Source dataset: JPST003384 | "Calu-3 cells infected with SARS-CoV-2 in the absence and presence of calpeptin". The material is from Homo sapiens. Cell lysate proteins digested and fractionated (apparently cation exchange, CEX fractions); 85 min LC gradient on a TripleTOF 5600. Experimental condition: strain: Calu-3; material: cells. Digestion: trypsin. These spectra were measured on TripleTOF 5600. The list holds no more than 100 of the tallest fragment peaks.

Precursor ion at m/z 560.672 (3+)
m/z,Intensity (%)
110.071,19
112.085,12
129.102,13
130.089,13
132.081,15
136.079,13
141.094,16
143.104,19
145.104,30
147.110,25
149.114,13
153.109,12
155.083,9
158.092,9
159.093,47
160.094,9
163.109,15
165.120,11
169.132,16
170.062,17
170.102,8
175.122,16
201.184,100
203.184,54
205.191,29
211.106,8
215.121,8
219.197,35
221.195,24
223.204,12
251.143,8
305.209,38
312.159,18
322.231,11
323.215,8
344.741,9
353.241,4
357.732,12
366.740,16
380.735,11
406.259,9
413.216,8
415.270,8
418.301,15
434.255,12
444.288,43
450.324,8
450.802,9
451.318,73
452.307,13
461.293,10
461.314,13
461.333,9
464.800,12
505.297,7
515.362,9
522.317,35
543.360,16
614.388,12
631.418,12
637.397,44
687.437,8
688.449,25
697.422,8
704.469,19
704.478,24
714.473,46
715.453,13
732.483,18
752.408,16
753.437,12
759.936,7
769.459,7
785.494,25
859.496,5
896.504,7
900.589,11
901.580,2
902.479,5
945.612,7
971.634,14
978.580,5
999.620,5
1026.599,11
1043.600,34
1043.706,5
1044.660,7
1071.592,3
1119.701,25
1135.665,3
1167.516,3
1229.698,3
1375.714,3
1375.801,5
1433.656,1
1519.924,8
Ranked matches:
1. [iTRAQ8plex]-RVATPVDWK[iTRAQ8plex] 99%
Chemical formula: C63[13C]14H126N20[15N]2O19; Monoisotopic mass: 1678.9980 Da; Cleavages seen: 7 of 8; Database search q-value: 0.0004; From protein: Peroxiredoxin-6 (PRDX6, P30041); Location: 174-182; Taxon: Homo sapiens; Precursor neutral mass: 1678.994 Da; Stretches of unproven order: V2-A3
Ions assigned:
ion	m/z
y1	451.318
immonium W	159.093
y2	637.397
b7 2+	522.317
b7	1043.600
internal-PVD	312.159
b2-NH3	543.360
b4 2+	366.740
b4-NH3	715.453
b1	461.314
b3-NH3	614.388
b4-H2O 2+	357.732
b6 2+	464.800
b3	631.418
b7-NH3	1026.599
b5-H2O 2+	406.259
b5 2+	415.270
b8	1229.698